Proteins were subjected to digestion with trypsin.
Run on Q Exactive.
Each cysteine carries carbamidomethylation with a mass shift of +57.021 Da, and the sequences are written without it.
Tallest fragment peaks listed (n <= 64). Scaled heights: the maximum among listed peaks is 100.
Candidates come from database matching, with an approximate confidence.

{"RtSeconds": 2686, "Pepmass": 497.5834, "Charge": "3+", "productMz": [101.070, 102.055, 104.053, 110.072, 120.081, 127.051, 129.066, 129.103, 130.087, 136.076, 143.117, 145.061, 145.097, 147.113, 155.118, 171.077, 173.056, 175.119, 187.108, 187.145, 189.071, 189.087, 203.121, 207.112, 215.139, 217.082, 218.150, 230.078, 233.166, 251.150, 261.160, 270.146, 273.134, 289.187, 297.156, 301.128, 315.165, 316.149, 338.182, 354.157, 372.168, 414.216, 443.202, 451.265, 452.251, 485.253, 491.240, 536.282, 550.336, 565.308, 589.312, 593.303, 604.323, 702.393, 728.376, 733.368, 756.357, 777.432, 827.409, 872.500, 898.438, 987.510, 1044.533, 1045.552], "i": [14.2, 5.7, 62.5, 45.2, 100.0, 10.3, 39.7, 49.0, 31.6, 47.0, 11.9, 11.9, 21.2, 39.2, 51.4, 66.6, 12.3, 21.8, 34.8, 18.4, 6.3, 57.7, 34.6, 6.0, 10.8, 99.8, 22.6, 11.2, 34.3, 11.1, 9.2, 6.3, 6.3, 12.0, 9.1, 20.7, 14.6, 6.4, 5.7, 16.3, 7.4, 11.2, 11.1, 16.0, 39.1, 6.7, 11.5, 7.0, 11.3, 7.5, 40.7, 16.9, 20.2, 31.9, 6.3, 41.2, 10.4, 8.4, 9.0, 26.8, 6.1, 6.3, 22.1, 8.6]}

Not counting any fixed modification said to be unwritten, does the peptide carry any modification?
None to report.

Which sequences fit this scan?
TDVMGDGLLHYAAK
Estimated confidence: 0.99

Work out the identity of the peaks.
[(104.053, "imm M"), (110.072, "imm H"), (129.103, "y1-H2O"), (130.087, "y1-NH3"), (136.076, "imm Y"), (145.061, "internal GD-CO"), (145.097, "y3²⁺"), (147.113, "y1"), (173.056, "internal GD"), (189.071, "internal MG"), (189.087, "a2"), (217.082, "b2"), (218.150, "y2"), (230.078, "internal GDG"), (251.150, "internal LH"), (273.134, "internal HY-CO"), (289.187, "y3"), (301.128, "internal HY"), (316.149, "b3"), (372.168, "internal HYA"), (414.216, "internal LHY"), (443.202, "internal HYAA"), (452.251, "y4"), (485.253, "internal LHYA"), (589.312, "y5"), (702.393, "y6"), (872.500, "y8")]